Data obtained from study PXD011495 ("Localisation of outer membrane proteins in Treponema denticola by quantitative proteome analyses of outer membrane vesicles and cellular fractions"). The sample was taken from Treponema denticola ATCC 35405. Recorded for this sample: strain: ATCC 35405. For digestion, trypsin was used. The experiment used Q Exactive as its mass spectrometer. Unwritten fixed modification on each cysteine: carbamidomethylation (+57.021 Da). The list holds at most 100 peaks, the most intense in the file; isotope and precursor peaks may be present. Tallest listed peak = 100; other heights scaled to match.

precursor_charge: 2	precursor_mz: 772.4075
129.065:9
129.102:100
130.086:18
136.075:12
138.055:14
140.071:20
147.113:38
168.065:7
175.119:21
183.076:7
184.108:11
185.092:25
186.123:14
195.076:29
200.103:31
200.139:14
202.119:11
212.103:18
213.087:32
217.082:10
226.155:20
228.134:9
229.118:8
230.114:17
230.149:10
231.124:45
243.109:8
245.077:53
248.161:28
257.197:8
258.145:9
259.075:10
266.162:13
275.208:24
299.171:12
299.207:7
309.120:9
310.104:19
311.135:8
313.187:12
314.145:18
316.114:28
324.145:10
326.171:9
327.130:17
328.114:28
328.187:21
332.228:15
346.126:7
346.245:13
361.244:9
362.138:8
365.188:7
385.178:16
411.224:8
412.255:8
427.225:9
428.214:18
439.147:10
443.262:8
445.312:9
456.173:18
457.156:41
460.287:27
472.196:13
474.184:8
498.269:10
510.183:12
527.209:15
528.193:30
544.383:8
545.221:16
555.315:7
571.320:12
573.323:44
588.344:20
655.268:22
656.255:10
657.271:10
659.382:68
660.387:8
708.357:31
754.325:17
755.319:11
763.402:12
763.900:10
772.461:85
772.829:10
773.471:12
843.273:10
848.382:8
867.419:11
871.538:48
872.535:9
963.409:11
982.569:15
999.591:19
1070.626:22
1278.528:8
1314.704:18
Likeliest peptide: QTDEAQVIAQNAKK
Match probability: 99%
Molecular formula: C64H110N20O24
Monoisotopic mass: 1542.8002 Da
Precursor error: +0.2 ppm
Intensity explained: 49%
Order taken from the database: Q1-T2, D3-E4, V7-I8
Identified fragments: 129.102 y1-18, 659.382 y6, 871.538 y8, 457.156 b4-17, 147.113 y1, 213.087 b2-17, 528.193 b5-17, 328.114 b3-17, 316.114 internal-DEA, 460.287 y4, 275.208 y2, 1070.626 y10, 655.268 b6-18, 588.344 y5, 999.591 y9, 314.145 internal-AQN, 428.214 internal-EAQV, 1314.704 y12, 130.086 y1-17, 212.103 b2-18, 456.173 b4-18, 327.130 b3-18, 230.114 b2, 545.221 b5, 527.209 b5-18, 982.569 y9-17, 346.245 y3, 763.402 parent-18^2, 571.320 y5-17, 299.171 internal-AQV, 313.187 internal-IAQ, 867.419 b8-18, 202.119 a2, 656.255 b6-17, 763.900 parent-18^2 iso1, 872.535 y8 iso1, 257.197 y2-18, 660.387 y6 iso1, 474.184 b4, 412.255 internal-AQVI, 443.262 y4-17, 346.126 internal-TDE